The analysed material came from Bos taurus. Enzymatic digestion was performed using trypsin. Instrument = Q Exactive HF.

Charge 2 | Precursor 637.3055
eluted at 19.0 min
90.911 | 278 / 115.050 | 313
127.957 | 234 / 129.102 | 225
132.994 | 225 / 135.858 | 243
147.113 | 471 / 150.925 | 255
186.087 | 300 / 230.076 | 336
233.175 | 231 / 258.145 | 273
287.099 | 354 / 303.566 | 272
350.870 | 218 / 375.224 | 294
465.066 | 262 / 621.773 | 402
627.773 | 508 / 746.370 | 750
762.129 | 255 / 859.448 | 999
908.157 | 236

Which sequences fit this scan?
1) GGDGQINEQVEK | 99%

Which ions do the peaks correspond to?
y1 at 147.113, y3 at 375.224, y6 at 746.370, y7 at 859.448, b2 at 115.050, b3 at 230.076, b4 at 287.099, y1-H2O at 129.102, y2-H2O at 258.145, int(GQ) at 186.087

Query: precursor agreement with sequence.
Since the calculated m/z is 637.3046, the error works out to +1.4 ppm.

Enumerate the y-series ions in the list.
y1, y3, y6 and y7.

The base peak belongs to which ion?
For m/z 859.448, the assignment is y7: the last 7 residues (INEQVEK), charge 1+.

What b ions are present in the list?
b2, b3 and b4.